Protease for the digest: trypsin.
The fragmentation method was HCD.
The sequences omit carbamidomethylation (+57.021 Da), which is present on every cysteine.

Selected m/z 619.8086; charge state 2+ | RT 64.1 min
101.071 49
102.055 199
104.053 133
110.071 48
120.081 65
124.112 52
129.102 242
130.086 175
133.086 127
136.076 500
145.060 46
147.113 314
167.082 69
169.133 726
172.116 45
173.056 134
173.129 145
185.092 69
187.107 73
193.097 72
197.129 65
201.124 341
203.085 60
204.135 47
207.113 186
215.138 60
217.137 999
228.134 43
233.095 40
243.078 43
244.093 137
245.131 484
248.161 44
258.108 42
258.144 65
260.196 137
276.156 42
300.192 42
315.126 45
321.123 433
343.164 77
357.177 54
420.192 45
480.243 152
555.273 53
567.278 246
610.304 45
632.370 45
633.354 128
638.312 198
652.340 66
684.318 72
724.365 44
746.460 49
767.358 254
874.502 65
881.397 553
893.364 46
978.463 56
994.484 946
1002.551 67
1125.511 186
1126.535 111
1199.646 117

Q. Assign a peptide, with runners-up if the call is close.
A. IMLNEASGFEK [0.99]

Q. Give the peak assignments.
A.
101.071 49 ?
102.055 199 immonium E
104.053 133 immonium M
110.071 48 ?
120.081 65 immonium F
124.112 52 ?
129.102 242 y1-H2O
130.086 175 y1-NH3
133.086 127 ?
136.076 500 ?
145.060 46 internal SG
147.113 314 y1
167.082 69 ?
169.133 726 ?
172.116 45 ?
173.056 134 ?
173.129 145 ?
185.092 69 ?
187.107 73 ?
193.097 72 ?
197.129 65 ?
201.124 341 ?
203.085 60 ?
204.135 47 ?
207.113 186 ?
215.138 60 ?
217.137 999 a2
228.134 43 internal LN
233.095 40 ?
243.078 43 ?
244.093 137 internal NE
245.131 484 b2
248.161 44 ?
258.108 42 ?
258.144 65 y2-H2O
260.196 137 ?
276.156 42 y2
300.192 42 ?
315.126 45 ?
321.123 433 ?
343.164 77 ?
357.177 54 internal LNE
420.192 45 ?
480.243 152 y4
555.273 53 ?
567.278 246 y5
610.304 45 ?
632.370 45 ?
633.354 128 ?
638.312 198 y6
652.340 66 ?
684.318 72 ?
724.365 44 ?
746.460 49 ?
767.358 254 y7
874.502 65 ?
881.397 553 y8
893.364 46 ?
978.463 56 ?
994.484 946 y9
1002.551 67 ?
1125.511 186 y10
1126.535 111 ?
1199.646 117 ?

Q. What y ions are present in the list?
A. y1, y2, y4, y5, y6, y7, y8, y9 and y10.

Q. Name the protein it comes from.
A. DNA excision repair protein ERCC-6 (ERCC6, Q03468), residues 263 to 273.

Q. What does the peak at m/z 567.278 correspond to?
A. The ion observed at m/z 567.278 is y5. It represents the last 5 residues (SGFEK), charge 1+.

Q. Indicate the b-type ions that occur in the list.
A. b2.